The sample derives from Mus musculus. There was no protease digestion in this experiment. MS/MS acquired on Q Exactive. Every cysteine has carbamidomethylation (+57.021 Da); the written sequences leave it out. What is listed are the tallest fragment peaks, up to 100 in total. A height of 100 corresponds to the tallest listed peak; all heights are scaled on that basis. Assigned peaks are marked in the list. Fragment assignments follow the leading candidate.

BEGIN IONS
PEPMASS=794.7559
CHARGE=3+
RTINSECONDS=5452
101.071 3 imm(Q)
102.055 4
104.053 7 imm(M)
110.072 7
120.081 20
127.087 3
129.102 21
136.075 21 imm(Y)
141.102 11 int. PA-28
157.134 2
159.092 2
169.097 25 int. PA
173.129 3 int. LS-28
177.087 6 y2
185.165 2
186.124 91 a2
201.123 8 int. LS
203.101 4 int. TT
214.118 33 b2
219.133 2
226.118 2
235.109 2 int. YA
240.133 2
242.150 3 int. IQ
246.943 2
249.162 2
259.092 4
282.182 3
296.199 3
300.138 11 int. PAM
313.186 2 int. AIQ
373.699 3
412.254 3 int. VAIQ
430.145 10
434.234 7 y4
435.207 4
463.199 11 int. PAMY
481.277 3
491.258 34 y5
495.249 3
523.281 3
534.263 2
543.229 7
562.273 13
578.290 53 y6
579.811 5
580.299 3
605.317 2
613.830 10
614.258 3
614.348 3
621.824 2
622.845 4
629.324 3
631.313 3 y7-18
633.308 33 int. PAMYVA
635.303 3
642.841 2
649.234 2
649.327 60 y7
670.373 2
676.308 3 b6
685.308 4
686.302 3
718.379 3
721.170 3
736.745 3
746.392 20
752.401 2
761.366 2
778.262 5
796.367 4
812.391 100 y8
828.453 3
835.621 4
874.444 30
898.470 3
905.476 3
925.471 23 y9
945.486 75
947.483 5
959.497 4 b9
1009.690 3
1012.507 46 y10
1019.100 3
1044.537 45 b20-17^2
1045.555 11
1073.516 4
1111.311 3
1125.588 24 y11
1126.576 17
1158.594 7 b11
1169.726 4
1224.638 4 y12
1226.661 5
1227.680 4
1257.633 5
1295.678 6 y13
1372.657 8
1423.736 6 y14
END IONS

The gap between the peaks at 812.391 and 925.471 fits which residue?
With a residue mass of 113.084, leucine or isoleucine (L/I) matches the gap of 113.080.

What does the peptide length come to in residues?
23 residues long.

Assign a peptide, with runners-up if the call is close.
NVPAMYVAIQAVLSLYASGRTTG
Probability: 99%
Alternative assignments: none

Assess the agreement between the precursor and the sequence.
+1.9 ppm, based on a calculated m/z of 794.7544.

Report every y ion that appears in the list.
y2, y4, y5, y6, y7, y8, y9, y10, y11, y12, y13 and y14.

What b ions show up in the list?
b2, b6, b9 and b11.